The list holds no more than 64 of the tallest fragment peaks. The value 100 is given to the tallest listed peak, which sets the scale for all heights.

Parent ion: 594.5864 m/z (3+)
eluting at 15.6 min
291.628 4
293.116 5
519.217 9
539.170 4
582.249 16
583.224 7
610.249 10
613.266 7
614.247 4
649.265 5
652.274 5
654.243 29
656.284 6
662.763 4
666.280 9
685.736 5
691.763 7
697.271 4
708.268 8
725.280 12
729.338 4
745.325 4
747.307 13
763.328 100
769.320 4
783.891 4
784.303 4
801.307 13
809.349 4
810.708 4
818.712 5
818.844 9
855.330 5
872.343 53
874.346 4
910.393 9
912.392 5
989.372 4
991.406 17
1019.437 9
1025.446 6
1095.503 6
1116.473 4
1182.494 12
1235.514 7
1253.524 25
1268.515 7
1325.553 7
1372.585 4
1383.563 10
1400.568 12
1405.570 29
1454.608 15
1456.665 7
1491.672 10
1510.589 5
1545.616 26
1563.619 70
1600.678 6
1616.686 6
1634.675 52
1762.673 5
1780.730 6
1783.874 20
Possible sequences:
- FAASHNEDFPFHAEY: 99%
Precursor error: -6.0 ppm | From protein: aldose reductase (Akr1b10, Q8BIV6) | Position in protein: 302-316 | Measured neutral mass: 1780.737 Da | Residues the ladder does not order: A3-S4, N6-E7, A13-E14
Fragment assignments:
291.628 4 n/a
293.116 5 y(2)-H2O+
519.217 9 y(4)+
539.170 4 n/a
582.249 16 n/a
583.224 7 n/a
610.249 10 n/a
613.266 7 n/a
614.247 4 n/a
649.265 5 n/a
652.274 5 n/a
654.243 29 n/a
656.284 6 n/a
662.763 4 n/a
666.280 9 y(5)+
685.736 5 n/a
691.763 7 n/a
697.271 4 n/a
708.268 8 n/a
725.280 12 n/a
729.338 4 n/a
745.325 4 y(6)-H2O+
747.307 13 n/a
763.328 100 y(6)+
769.320 4 n/a
783.891 4 n/a
784.303 4 n/a
801.307 13 n/a
809.349 4 y(14)-NH3++
810.708 4 n/a
818.712 5 n/a
818.844 9 n/a
855.330 5 b(8)-NH3+
872.343 53 b(8)+
874.346 4 n/a
910.393 9 y(7)+
912.392 5 n/a
989.372 4 n/a
991.406 17 n/a
1019.437 9 b(9)+
1025.446 6 y(8)+
1095.503 6 n/a
1116.473 4 b(10)+
1182.494 12 n/a
1235.514 7 n/a
1253.524 25 n/a
1268.515 7 y(10)+
1325.553 7 n/a
1372.585 4 n/a
1383.563 10 b(12)-NH3+
1400.568 12 b(12)+
1405.570 29 y(11)+
1454.608 15 b(13)-NH3+
1456.665 7 n/a
1491.672 10 n/a
1510.589 5 n/a
1545.616 26 y(13)-H2O+
1563.619 70 y(13)+
1600.678 6 b(14)+
1616.686 6 y(14)-H2O+
1634.675 52 y(14)+
1762.673 5 n/a
1780.730 6 n/a
1783.874 20 n/a

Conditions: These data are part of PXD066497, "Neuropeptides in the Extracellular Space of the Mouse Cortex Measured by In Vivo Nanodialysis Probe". The material is from Mus musculus. Neuropeptides in the extracellular space of mouse primary somatosensory cortex were sampled in vivo with a membrane-free silicon nanodialysis probe and analysed by LC-MS (DDA-PASEF discovery, PRM-PASEF targeted). Somatosensory cortex tissue extracts were analysed by DDA to build a spectral library and to compare peptides with local mRNA expression. The analysis was done without digesting the sample with a protease. For these measurements the instrument was timsTOF Pro.